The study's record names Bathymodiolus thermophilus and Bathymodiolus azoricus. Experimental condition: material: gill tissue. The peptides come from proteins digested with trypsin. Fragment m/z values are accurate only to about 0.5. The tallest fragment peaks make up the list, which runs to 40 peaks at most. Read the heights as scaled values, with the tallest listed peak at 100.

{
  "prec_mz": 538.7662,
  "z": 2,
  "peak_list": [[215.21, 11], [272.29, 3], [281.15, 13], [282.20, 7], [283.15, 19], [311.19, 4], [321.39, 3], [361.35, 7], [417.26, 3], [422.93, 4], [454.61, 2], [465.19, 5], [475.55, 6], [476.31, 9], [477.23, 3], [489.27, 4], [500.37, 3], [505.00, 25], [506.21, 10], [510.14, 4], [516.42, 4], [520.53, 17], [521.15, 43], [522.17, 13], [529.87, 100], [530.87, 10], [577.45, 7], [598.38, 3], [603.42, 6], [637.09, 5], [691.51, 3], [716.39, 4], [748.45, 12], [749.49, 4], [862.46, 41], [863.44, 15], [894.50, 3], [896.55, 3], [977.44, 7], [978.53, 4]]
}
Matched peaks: prec-18^2+ 529.87, y9 862.46, y9 isotope 863.44, y7 748.45, b2 215.21, y4 476.31, y5 577.45, y3 361.35, y10 977.44, b4-18 311.19, y7 isotope 749.49, y10^2+ 489.27, b8 716.39, y10 isotope 978.53, y6 691.51, b3 272.29, b6 500.37, y4 isotope 477.23
Sequence: VDGGGNTDTLK (near certain)
PTMs: none
Calculated mass: 1075.5146 Da
Error: +3.0 ppm
Matched intensity: 54%
Backbone bonds with an ion: 8 of 10
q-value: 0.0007
Measured neutral mass: 1075.518 Da